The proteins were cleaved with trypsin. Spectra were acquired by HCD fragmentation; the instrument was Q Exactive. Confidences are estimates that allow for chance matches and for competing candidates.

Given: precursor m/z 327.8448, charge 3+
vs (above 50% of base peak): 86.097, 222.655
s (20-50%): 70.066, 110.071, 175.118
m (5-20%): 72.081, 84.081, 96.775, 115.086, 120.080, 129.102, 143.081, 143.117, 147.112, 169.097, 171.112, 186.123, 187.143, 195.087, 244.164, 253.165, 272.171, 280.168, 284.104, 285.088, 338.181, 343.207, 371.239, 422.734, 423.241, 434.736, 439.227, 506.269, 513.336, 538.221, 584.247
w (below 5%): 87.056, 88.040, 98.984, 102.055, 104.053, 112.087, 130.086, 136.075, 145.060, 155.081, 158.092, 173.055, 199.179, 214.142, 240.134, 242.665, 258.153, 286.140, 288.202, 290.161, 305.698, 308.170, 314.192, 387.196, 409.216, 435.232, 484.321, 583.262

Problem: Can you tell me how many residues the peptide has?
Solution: Length: 8 residues.

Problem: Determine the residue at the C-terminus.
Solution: Arginine, i.e. R.

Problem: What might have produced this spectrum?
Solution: {"HGIDDIRR": "confident, 99%"}

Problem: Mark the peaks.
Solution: 175.118 = y_1, 222.655 = y_3^2, 280.168 = y_4^2, 422.734 = y_7^2, 195.087 = b_2, 308.170 = b_3, 538.221 = b_5, 158.092 = y_1-17, 314.192 = y_2-17, 214.142 = y_3-17^2, 290.161 = b_3-18, 143.117 = internal GI-28, 171.112 = internal GI, 286.140 = internal GID, 86.097 = imm(L/I), 88.040 = imm(D), 110.071 = imm(H), 112.087 = imm(R-17)

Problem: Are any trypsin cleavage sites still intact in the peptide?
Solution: missed=1; after R7.

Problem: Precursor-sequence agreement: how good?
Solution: Theoretical m/z 327.8457; mass error -2.6 ppm.

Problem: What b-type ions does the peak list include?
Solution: b2, b3 and b5.